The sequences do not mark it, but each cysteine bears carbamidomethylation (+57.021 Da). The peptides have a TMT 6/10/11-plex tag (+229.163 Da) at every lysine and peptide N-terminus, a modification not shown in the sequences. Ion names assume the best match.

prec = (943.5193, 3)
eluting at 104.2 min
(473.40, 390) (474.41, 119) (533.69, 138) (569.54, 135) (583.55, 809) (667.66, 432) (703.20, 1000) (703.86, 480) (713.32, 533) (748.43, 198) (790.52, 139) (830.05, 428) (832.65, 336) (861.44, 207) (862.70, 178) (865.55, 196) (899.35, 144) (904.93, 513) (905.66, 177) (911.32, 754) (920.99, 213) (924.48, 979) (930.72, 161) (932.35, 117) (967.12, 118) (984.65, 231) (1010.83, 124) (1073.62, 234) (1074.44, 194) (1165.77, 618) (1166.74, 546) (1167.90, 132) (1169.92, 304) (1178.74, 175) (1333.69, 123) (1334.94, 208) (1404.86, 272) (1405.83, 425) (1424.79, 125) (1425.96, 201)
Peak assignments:
y2 473.40
y5 790.52
y6 861.44
y8 1073.62
y11 1424.79
y11++ 713.32
y12++ 748.43
y14++ 832.65
y16++ 932.35
b7 1165.77
b7++ 583.55
b9++ 667.66
b10 1404.86
b10++ 703.20
b15++ 984.65
b19++ 1178.74
parent-H3PO4+++ 911.32
y2 isotope 474.41
y8 isotope 1074.44
b7 isotope 1166.74
Potential peptides:
#1 LKPAPTVPAAPSS(+79.97)PDATSEPK: 0.90
#2 LKPAPTVPAAPS(+79.97)SPDATSEPK: 0.10
Formula: C115[13C]12H210N26[15N]3O40P | Theoretical neutral mass: 2827.5341 Da | Error: +0.7 ppm | Cleavages seen: 8 of 20 | Protein: Cell cycle exit and neuronal differentiation protein 1 (Cend1, Q9JKC6) | Position in protein: 78-98 | Protein's organism: Mus musculus | Measured neutral mass: 2827.536 Da | Order not shown by the fragments: L1-P5, T6-V7, P8-A9, P11-S13, P14-D15, T17-E19, P20-K21

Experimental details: The sample originates from Mus musculus. The sample: material: striatum; treatment: L-DOPA; extract: phosphopeptide enrichment (Fe-NTA). The peptides come from proteins digested with trypsin. Fragment spectra were generated by CID and measured on Orbitrap Fusion. Fragment m/z values are accurate only to about 0.5.